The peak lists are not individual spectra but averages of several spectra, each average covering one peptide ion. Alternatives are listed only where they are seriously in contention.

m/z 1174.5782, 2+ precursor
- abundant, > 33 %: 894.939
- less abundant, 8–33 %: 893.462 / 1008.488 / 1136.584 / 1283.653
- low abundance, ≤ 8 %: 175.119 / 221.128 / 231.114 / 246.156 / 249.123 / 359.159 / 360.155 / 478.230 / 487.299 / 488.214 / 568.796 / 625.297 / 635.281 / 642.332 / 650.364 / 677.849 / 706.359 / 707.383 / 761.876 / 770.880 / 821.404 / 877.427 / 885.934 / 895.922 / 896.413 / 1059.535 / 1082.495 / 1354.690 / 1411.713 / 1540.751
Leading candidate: GNIM[Oxidation]KFTEGAFKDWGYQLAR (confident, 99%)
Elemental formula: C107H158N28O30S
Calculated mass: 2347.1419 Da
Source protein: Isocitrate dehydrogenase [NADP] (icd, P08200)
Residues: 231-250
Organism: Escherichia coli
Order taken from the database: G1-K5, F6-T7, Q17-L18
Identified fragments: {"y1": 175.119, "internal FT-28": 221.128, "internal FT-18": 231.114, "y2": 246.156, "internal FT": 249.123, "internal TEGA": 359.159, "y4": 487.299, "y10^2": 642.332, "y5": 650.364, "y11^2": 677.849, "y12^2": 706.359, "y6": 707.383, "y13-18^2": 761.876, "y13^2": 770.880, "y15-18^2": 885.934, "y7": 893.462, "y15^2": 894.939, "y8": 1008.488, "y9": 1136.584, "y10": 1283.653, "y11": 1354.690, "y12": 1411.713, "y13": 1540.751}

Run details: Biological source: Escherichia coli. For these spectra the fragmentation method was HCD.